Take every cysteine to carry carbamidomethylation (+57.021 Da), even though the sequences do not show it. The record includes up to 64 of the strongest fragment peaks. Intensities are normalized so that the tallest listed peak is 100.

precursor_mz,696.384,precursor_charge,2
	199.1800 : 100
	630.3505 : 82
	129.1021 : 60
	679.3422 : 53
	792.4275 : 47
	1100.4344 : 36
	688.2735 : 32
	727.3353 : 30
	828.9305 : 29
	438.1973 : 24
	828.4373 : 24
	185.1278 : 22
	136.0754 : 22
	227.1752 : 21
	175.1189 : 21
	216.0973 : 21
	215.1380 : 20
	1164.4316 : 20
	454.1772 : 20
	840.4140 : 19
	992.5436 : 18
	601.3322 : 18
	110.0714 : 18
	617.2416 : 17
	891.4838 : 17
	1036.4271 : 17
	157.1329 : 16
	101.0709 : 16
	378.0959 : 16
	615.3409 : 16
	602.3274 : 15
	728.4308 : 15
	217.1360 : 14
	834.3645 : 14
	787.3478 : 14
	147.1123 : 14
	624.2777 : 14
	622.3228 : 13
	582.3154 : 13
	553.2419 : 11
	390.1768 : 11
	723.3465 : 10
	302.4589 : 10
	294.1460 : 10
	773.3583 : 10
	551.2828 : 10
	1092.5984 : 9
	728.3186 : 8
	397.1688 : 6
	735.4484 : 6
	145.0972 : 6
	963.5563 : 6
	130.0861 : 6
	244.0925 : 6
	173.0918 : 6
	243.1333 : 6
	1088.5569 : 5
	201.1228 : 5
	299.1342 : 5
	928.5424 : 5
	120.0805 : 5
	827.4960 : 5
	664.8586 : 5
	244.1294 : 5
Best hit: LASQTVLGAGTM(ox)VK (high, 99%)
Formula: C59H106N16O20S; Calculated mass: 1390.7490 Da; Intensity explained: 29%; Bonds covered: 8 of 13; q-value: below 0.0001; Protein match: Pyrroline-5-carboxylate reductase (P5CR, A0A7M7QA56); Protein's organism: Nasonia vitripennis
Fragment assignments:
	199.1800 : 100 = ?
	630.3505 : 82 = ?
	129.1021 : 60 = y1-H2O
	679.3422 : 53 = y7
	792.4275 : 47 = y8
	1100.4344 : 36 = ?
	688.2735 : 32 = ?
	727.3353 : 30 = ?
	828.9305 : 29 = ?
	438.1973 : 24 = ?
	828.4373 : 24 = ?
	185.1278 : 22 = b2
	136.0754 : 22 = ?
	227.1752 : 21 = ?
	175.1189 : 21 = ?
	216.0973 : 21 = ?
	215.1380 : 20 = ?
	1164.4316 : 20 = ?
	454.1772 : 20 = ?
	840.4140 : 19 = ?
	992.5436 : 18 = y10
	601.3322 : 18 = ?
	110.0714 : 18 = ?
	617.2416 : 17 = ?
	891.4838 : 17 = y9
	1036.4271 : 17 = ?
	157.1329 : 16 = a2
	101.0709 : 16 = immonium Q
	378.0959 : 16 = ?
	615.3409 : 16 = y7-CH4SO
	602.3274 : 15 = ?
	728.4308 : 15 = y8-CH4SO
	217.1360 : 14 = ?
	834.3645 : 14 = ?
	787.3478 : 14 = ?
	147.1123 : 14 = y1
	624.2777 : 14 = ?
	622.3228 : 13 = y6
	582.3154 : 13 = b6-H2O
	553.2419 : 11 = ?
	390.1768 : 11 = ?
	723.3465 : 10 = ?
	302.4589 : 10 = ?
	294.1460 : 10 = ?
	773.3583 : 10 = ?
	551.2828 : 10 = y5
	1092.5984 : 9 = ?
	728.3186 : 8 = ?
	397.1688 : 6 = ?
	735.4484 : 6 = ?
	145.0972 : 6 = ?
	963.5563 : 6 = ?
	130.0861 : 6 = y1-NH3
	244.0925 : 6 = ?
	173.0918 : 6 = ?
	243.1333 : 6 = ?
	1088.5569 : 5 = ?
	201.1228 : 5 = ?
	299.1342 : 5 = ?
	928.5424 : 5 = y10-CH4SO
	120.0805 : 5 = ?
	827.4960 : 5 = y9-CH4SO
	664.8586 : 5 = ?
	244.1294 : 5 = ?
Looks chimeric with: LIDDM(ox)VAYCM(ox)K, charge 2, m/z 695.81; its peaks: b2 227.1752, y2 294.1460, y3 454.1772, y4 617.2416, y5 688.2735, y6 787.3478, y9 1164.4316

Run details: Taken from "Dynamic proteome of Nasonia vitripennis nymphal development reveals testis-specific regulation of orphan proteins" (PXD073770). Sampled organism(s): Nasonia vitripennis. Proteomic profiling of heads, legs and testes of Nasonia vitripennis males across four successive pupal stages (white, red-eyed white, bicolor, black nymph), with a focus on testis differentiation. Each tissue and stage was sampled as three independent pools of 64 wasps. The protease used was trypsin. Note that the instrument was Q Exactive HF.